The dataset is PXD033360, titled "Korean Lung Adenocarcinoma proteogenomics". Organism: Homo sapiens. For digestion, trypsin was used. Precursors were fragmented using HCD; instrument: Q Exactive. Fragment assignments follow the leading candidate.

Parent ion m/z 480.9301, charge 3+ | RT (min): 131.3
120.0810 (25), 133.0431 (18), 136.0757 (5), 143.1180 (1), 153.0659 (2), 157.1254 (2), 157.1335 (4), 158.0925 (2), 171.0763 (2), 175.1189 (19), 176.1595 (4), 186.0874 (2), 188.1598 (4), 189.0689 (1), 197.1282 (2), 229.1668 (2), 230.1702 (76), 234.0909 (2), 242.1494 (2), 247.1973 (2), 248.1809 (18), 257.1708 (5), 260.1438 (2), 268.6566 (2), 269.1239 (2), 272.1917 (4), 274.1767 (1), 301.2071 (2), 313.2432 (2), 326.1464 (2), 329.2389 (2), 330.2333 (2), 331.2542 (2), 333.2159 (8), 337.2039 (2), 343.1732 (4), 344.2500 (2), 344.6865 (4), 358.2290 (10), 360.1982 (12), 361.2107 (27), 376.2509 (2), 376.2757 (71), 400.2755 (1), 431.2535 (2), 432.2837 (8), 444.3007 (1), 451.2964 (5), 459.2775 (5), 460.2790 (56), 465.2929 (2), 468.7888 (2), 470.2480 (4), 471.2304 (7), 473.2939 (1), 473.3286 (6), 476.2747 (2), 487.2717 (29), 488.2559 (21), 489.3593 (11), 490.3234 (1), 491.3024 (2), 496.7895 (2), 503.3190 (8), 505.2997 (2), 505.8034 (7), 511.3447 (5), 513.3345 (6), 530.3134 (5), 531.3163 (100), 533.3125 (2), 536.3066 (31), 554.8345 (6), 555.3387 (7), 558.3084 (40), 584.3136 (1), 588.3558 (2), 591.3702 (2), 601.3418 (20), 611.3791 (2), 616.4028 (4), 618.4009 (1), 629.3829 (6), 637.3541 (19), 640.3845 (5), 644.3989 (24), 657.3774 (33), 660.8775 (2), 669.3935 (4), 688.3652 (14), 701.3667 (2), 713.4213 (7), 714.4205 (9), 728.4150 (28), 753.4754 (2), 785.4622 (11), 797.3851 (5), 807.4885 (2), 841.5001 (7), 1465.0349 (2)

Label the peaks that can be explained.
376.2757 = y1 +K[+229.1629], 536.3066 = y2 +C[+57.0215], 268.6566 = y2^2+, 637.3541 = y3 +T, 797.3851 = y4 +C[+57.0215], 361.2107 = b1 +[+229.1629]-M, 460.2790 = b2 +V, 531.3163 = b3 +A, 644.3989 = b4 +L, 260.1438 = y2-NH3^2+, 333.2159 = a1, 432.2837 = a2, 503.3190 = a3, 616.4028 = a4, 133.0431 = imm. C(cam), 230.1702 = tag ion

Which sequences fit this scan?
[+229.1629]-MVALC[+57.0215]TC[+57.0215]K[+229.1629]
Conf.: very strong, 99%
Could also be: none close

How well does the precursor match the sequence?
m/z (calc) = 480.9308; error = -1.4 ppm.